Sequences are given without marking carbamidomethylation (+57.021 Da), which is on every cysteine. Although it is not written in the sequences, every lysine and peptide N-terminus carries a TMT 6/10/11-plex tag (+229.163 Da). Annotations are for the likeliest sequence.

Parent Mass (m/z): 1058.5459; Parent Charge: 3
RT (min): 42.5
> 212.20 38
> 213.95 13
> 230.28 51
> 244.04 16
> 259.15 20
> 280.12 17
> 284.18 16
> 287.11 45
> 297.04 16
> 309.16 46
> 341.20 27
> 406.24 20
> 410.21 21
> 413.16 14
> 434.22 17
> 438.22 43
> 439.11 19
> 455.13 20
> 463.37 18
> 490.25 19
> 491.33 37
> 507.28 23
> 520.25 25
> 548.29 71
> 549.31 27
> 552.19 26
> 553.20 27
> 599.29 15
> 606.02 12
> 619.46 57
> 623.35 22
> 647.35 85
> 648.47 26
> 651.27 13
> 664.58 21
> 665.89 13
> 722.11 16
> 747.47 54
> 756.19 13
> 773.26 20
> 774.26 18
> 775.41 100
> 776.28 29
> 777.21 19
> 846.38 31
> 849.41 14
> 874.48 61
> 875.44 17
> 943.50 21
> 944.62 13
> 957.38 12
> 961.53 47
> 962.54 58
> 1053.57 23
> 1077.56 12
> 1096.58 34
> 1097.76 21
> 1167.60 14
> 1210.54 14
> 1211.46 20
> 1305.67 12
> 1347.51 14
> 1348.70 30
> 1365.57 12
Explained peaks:
y(3): 490.25
y(5): 773.26
b(1): 287.11
b(2): 434.22
b(3): 491.33
b(4): 548.29
b(5): 647.35
b(6): 775.41
b(7): 874.48
b(8): 961.53
y(9)-NH3: 1210.54
b(8)-H2O: 943.50
a(1): 259.15
a(2): 406.24
a(3): 463.37
a(4): 520.25
a(6): 747.47
b(4) isotope: 549.31
b(5) isotope: 648.47
b(6) isotope: 776.28
b(7) isotope: 875.44
b(8)-H2O isotope: 944.62
Likeliest peptide: GFGGVQVSPPNENVVVHNPSRPWWER (prob. 0.90)
Modifications: only the fixed ones | Elemental formula: C141[13C]4H214N41[15N]O39 | Monoisotopic mass: 3172.6158 Da | Mass error: +0.0 ppm | Bond coverage: 10 of 25 | Order not fixed by the main ion series: P9-R21, P22-W23, W24-R26

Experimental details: The sample analysed here came from Mus musculus. Proteins were cut into peptides with trypsin. Data acquired on Orbitrap Eclipse. Expect fragment mass errors of up to 0.5 m/z.